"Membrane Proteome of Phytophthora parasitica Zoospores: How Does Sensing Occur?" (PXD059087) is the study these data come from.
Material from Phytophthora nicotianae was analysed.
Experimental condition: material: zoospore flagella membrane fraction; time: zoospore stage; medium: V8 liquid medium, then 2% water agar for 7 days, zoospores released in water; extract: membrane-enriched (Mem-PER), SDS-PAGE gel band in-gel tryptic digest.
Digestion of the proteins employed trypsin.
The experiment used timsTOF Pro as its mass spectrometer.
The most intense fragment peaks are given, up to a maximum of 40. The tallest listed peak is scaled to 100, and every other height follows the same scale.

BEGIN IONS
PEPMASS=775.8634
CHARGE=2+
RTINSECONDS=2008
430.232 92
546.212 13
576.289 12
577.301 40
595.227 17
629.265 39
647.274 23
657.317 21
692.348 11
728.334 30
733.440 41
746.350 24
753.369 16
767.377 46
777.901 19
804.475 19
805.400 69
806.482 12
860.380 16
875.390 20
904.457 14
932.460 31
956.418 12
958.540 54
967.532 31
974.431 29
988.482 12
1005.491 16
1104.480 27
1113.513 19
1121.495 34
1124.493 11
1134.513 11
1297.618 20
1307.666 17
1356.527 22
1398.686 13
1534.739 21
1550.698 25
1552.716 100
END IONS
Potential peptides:
1. VEDMATVNNFPSNI: probable
Mods: none
Calculated mass: 1549.7083 Da
Bond coverage: 6 of 13
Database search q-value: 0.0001
Residues the ladder does not order: V1-A5, P11-I14
Annotation: y4 (430.232); y5 (577.301); b6-H2O (629.265); b6 (647.274); b7-H2O (728.334); b7 (746.350); y7 (805.400); b8 (860.380); y8 (904.457); b9-H2O (956.418); b9 (974.431); y9-NH3 (988.482); y9 (1005.491); b10-NH3 (1104.480); b10 (1121.495)